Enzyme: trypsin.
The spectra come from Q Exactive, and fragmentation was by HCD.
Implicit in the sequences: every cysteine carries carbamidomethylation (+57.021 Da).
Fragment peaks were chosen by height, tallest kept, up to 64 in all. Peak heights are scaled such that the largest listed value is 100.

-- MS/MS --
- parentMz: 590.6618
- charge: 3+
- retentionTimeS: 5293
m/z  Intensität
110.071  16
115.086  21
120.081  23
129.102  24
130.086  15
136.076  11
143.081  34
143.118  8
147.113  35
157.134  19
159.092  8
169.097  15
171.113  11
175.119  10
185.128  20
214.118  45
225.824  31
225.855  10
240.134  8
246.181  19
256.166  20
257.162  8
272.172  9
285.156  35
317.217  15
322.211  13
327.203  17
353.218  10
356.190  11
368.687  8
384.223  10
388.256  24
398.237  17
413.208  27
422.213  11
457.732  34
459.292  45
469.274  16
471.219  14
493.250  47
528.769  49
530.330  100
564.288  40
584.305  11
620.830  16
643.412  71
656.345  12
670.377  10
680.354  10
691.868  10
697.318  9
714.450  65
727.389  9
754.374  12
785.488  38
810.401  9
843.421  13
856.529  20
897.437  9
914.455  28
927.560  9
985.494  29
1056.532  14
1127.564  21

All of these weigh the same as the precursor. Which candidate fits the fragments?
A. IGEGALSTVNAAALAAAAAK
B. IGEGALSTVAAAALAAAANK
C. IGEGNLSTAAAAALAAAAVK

Candidate C: IGEGNLSTAAAAALAAAAVK. How many b and y ions does each candidate match? 2 for A, 2 for B and 20 for C.

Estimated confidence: 0.99
Annotated peaks: AA-CO internal (115.086), y1-H2O (129.102), y1-NH3 (130.086), AA internal (143.081), a2 (143.118), y1 (147.113), AL-CO internal (157.134), b2 (171.113), AL internal (185.128), AAA internal (214.118), y2 (246.181), AAL internal (256.166), GNL internal (285.156), y3 (317.217), y7++ (322.211), AAAL internal (327.203), y4 (388.256), y5 (459.292), b5 (471.219), y6 (530.330), b6 (584.305), y7 (643.412), y8 (714.450), b8-H2O (754.374), y9 (785.488), b9 (843.421), y10 (856.529), b10-NH3 (897.437), b10 (914.455), y11 (927.560), b11 (985.494), b12 (1056.532), b13 (1127.564)